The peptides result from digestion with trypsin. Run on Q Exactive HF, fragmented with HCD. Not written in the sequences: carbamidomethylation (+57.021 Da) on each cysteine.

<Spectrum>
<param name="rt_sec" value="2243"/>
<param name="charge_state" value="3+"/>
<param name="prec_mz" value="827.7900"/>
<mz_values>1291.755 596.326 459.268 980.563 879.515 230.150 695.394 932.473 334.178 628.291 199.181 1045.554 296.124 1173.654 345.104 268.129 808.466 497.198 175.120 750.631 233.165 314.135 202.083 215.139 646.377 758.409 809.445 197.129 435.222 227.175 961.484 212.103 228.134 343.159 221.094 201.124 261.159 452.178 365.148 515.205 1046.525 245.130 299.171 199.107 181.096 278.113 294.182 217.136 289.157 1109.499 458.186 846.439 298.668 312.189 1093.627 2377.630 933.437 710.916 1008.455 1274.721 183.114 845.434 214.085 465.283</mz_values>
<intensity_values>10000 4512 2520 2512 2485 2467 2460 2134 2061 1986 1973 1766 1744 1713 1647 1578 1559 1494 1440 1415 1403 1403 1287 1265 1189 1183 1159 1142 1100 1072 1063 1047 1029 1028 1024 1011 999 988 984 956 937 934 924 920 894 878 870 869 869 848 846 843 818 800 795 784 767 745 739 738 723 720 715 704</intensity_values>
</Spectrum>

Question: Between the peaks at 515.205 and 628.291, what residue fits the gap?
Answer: The match is leucine or isoleucine (L/I): gap 113.086, residue mass 113.084.

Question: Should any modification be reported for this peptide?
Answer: Yes. To report: cyclisation to pyroglutamate on the N-terminus.

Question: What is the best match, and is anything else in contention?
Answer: [-17.0265]-QTTSNIGYLTKPTLTALVHGLNR - confident

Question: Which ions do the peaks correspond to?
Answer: y1 (175.120) | y2 (289.157) | y4 (459.268) | y5 (596.326) | y5(2+) (298.668) | y6 (695.394) | y7 (808.466) | y8 (879.515) | y9 (980.563) | y10 (1093.627) | y12 (1291.755) | y12(2+) (646.377) | b3 (314.135) | b5 (515.205) | b6 (628.291) | y12-17 (1274.721) | b3-18 (296.124) | b5-18 (497.198) | internal PT-18 (181.096) | internal LT-18 (197.129) | internal PT (199.107) | internal SN (202.083) | internal LT (215.139) | internal GY (221.094) | internal NI (228.134) | internal TK (230.150) | internal PTL-18 (294.182) | internal PTL (312.189) | internal IGY (334.178) | internal GYLT (435.222)